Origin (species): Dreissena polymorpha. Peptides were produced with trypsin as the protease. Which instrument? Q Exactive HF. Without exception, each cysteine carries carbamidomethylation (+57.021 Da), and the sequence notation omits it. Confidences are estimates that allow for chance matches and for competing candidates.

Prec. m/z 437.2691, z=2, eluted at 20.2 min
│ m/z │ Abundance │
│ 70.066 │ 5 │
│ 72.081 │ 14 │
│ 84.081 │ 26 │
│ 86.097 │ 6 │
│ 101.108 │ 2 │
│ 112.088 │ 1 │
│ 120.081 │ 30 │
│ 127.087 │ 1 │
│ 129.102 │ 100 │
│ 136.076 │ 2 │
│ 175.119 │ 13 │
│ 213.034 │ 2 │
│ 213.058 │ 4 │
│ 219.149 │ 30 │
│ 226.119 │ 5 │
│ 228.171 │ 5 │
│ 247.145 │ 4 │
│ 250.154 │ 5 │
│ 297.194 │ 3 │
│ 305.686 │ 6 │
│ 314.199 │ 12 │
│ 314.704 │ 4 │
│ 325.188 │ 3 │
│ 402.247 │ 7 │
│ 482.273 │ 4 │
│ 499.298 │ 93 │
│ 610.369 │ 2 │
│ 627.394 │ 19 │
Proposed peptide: FVKPGAVR - probable, 90%
Formula: C41H68N12O9
Monoisotopic mass: 872.5232 Da
Share of listed intensity explained: 70%
Bonds covered: 4 of 7
Observed mass: 872.524 Da
Residues whose order the peaks leave open: F1-V2, G5-V7
Annotation:
ion	m/z
P immonium	70.066
V immonium	72.081
K-NH3 immonium	84.081
K immonium	101.108
R-NH3 immonium	112.088
F immonium	120.081
y1	175.119
a2	219.149
internal-PGA	226.119
internal-VK	228.171
b2	247.145
y5²⁺	250.154
y6-NH3²⁺	305.686
y6²⁺	314.199
internal-PGAV	325.188
y4	402.247
y5-NH3	482.273
y5	499.298
y6-NH3	610.369
y6	627.394